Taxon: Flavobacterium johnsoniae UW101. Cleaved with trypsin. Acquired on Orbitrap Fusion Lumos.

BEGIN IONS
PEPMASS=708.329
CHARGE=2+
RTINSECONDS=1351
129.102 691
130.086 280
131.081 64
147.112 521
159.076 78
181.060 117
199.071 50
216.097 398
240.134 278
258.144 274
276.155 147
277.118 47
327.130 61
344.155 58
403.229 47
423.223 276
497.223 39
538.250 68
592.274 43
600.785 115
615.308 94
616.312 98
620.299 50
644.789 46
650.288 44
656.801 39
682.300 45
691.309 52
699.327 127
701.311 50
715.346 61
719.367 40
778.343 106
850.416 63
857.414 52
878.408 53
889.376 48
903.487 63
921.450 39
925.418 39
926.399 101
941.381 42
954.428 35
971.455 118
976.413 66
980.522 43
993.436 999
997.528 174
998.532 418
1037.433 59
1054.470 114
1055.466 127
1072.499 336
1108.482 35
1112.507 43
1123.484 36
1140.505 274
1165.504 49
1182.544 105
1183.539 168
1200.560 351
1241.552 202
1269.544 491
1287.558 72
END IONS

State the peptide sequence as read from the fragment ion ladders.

Precursor m/z = 708.329, charge = 2+, neutral mass = 1414.643 Da.

y series | from C-terminus | start H2O + H+ (19.018):
y1 147.112: +128.094 = K
y2 276.155: +129.043 = E
y3 423.223: +147.068 = F
y4 538.250: +115.027 = D
y5 701.311: +163.061 = Y
y6 857.414: +156.103 = R
y7 971.455: +114.041 = N
y8 1072.499: +101.044 = T
y9 1200.560: +128.061 = Q
Last y -> MH+ (whole peptide): 215.09 = a mass that would fit N + T, or Q + S

For the b series, read from the N-terminus and start from a proton (1.007):
b2 216.097: +215.090 = a mass that would fit N + T, or Q + S
b3 344.155: +128.058 = Q
b? 715.346: +371.191 = a gap of unknown composition
b? 878.408: +163.062 = Y
b? 993.436: +115.028 = D
b? 1140.505: +147.069 = F
b? 1269.544: +129.039 = E
Beyond the last b ion, up to the whole peptide (MH+, less water): 128.10 = K

The steps fix [215.090]QTNRYDFEK, where a mass stands for residues that they leave open.

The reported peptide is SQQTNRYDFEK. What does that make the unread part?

SQ accounts for the 215.090 gap (calc. 215.091).
Total: 1414.648 Da calculated, 1414.643 Da from the precursor.

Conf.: near certain
Fragment annotation:
129.10: y(1)-H2O
130.09: y(1)-NH3
147.11: y(1)
199.07: b(2)-NH3
216.10: b(2)
258.14: y(2)-H2O
276.16: y(2)
277.12: int. FE
327.13: b(3)-NH3
344.16: b(3)
423.22: y(3)
497.22: b(8)++
538.25: y(4)
592.27: y(9)-NH3++
600.79: y(9)++
699.33: parent-H2O++
701.31: y(5)
715.35: b(6)
850.42: a(7)
857.41: y(6)
878.41: b(7)
954.43: y(7)-NH3
971.46: y(7)
976.41: b(8)-NH3
993.44: b(8)
1055.47: y(8)-NH3
1072.50: y(8)
1112.51: a(9)
1123.48: b(9)-NH3
1140.51: b(9)
1182.54: y(9)-H2O
1183.54: y(9)-NH3
1200.56: y(9)
1241.55: a(10)
1269.54: b(10)